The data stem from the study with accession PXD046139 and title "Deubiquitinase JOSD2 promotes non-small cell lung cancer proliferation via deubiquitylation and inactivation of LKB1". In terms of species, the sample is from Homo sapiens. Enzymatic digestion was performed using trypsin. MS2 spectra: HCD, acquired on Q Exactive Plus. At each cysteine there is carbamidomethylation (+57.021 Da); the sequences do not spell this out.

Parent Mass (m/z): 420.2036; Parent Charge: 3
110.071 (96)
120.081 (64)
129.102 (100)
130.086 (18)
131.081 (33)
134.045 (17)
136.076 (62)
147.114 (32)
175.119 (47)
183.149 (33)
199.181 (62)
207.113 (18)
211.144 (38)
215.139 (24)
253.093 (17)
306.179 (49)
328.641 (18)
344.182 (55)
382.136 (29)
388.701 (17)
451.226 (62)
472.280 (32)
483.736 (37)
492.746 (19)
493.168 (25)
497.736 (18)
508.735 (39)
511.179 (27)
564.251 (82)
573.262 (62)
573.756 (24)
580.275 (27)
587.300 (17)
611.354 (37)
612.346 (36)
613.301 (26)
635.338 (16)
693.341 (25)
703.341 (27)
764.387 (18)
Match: LEDHEYKPLD
Match confidence: secure
Lower-ranked matches: none found
Chemical formula: C56H83N13O20 | Protein match: Calcium homeostasis endoplasmic reticulum protein (CHERP, Q8IWX8)
Annotation: imm. H 110.07 | y9-H2O++ 564.25 | y9++ 573.26 | y7++ 451.23 | imm. Y 136.08 | y3 344.18 | y8++ 508.74 | y4 472.28 | EDH internal 382.14 | EDHE internal 511.18 | a2 215.14 | b8-H2O++ 497.74 | y6 764.39 | y1 134.05 | y5 635.34